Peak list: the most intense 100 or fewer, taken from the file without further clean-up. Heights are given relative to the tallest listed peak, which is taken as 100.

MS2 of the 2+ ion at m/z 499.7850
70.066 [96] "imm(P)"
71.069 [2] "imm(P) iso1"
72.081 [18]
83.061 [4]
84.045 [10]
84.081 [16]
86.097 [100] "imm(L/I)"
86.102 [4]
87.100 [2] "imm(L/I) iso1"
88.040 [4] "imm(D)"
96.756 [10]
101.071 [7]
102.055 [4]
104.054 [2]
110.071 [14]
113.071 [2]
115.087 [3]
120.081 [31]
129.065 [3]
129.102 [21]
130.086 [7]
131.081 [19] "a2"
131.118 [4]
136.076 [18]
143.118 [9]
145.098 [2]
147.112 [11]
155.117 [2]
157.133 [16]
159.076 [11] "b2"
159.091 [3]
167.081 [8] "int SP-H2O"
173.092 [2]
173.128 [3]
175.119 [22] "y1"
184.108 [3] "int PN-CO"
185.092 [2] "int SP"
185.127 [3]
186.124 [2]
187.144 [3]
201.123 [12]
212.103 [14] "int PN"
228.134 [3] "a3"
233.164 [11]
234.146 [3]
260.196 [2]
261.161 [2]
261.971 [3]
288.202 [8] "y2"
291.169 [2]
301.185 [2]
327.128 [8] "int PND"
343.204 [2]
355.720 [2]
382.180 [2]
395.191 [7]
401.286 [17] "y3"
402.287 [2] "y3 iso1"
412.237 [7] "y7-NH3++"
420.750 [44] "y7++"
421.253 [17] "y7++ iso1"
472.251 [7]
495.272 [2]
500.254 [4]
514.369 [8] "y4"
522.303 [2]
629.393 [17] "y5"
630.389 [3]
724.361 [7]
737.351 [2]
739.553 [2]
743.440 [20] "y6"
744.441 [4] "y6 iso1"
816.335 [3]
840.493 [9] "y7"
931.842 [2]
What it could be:
* ASPNDILIR 0.99
Formula: C43H75N13O14
Monoisotopic mass: 997.5556 Da
Error: -0.2 ppm
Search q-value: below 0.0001
Source protein: Uncharacterized protein (TRIADDRAFT_64174, B3S578)
Observed mass: 997.555 Da
Order taken from the database: A1-S2

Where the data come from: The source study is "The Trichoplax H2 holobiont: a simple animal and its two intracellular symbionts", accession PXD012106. The sample was obtained from Trichoplax sp. H2. Digestion enzyme: trypsin. Instrument and fragmentation method: Q Exactive, HCD.